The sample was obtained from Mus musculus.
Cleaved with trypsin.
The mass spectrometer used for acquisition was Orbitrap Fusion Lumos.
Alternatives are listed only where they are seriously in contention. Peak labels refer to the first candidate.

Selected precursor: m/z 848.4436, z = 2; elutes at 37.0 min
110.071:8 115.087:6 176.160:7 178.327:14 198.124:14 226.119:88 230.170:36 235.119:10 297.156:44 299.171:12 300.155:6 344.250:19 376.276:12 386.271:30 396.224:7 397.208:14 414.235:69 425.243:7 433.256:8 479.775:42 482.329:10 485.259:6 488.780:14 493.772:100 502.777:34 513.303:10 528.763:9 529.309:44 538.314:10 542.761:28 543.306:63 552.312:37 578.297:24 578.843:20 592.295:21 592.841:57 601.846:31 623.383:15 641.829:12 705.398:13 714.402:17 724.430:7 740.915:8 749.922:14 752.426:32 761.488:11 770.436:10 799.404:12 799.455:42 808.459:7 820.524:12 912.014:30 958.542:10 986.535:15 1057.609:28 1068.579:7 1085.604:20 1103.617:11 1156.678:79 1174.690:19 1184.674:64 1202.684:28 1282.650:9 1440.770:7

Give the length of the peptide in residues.
Length: 13 residues.

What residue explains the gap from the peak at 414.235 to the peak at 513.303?
Difference 99.068, in line with valine (V) (residue mass 99.068).

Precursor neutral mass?
Mass (neutral) 1694.873 Da, computed as (m/z − 1.00728) × 2.

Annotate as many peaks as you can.
414.235 y4
513.303 y5
386.271 b1
542.761 b7(2+)
592.295 b8(2+)
1282.650 b9
641.829 b9(2+)
299.171 y3-H2O
300.155 y3-NH3
396.224 y4-H2O
397.208 y4-NH3
623.383 b4-H3PO4
752.426 b5-H3PO4
425.243 b6-H3PO4(2+)
986.535 b7-H3PO4
493.772 b7-H3PO4(2+)
1085.604 b8-H3PO4
543.306 b8-H3PO4(2+)
1184.674 b9-H3PO4
592.841 b9-H3PO4(2+)
705.398 b11-H3PO4(2+)
740.915 b12-H3PO4(2+)
799.455 parent-H3PO4(2+)
198.124 internal-PQ-CO
226.119 internal-PQ
235.119 internal-PH
297.156 internal-PQA
433.256 internal-PHVV
110.071 H immonium
230.170 intact tag

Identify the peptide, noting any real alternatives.
(tmt)-RPAS(ph)EPHVVPQAV
Reliability: 0.99